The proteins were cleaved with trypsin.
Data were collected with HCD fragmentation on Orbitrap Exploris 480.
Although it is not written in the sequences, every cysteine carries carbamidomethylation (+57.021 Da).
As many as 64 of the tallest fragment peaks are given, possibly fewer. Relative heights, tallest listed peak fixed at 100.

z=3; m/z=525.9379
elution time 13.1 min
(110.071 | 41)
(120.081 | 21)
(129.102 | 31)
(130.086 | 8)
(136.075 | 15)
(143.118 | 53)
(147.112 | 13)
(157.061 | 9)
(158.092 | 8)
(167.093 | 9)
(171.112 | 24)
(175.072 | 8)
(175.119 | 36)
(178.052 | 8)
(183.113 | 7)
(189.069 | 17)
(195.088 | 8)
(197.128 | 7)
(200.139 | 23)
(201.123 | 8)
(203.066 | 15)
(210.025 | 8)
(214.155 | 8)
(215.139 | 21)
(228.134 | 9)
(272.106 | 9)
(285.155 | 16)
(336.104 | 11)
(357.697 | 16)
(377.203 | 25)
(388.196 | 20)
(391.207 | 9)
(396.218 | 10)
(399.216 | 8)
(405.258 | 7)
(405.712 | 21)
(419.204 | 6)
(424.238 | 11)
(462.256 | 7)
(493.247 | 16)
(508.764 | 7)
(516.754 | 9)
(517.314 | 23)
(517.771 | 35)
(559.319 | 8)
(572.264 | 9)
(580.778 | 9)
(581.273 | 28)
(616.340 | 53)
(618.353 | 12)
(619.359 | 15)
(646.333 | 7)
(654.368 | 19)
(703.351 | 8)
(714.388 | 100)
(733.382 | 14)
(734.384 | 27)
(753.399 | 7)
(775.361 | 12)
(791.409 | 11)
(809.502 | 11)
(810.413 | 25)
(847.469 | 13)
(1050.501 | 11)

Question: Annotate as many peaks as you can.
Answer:
y1: 175.119
y5: 517.314
y6: 654.368
y7^2: 396.218
y10: 1050.501
y12^2: 646.333
y13^2: 703.351
b2: 171.112
b3: 285.155
y1-17: 158.092
y10-18^2: 516.754
y11-18^2: 580.778
y11-17^2: 581.273
a2: 143.118
imm(H): 110.071

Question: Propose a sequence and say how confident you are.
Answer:
  AVNIQGSDHHGTIAR - 0.99

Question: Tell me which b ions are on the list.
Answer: b2 and b3.

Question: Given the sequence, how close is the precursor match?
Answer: The theoretical value, m/z 525.9377, yields a relative error of +0.3 ppm.

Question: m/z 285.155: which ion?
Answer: m/z 285.155 is due to b3, that is, the first 3 residues (AVN), charge 1+.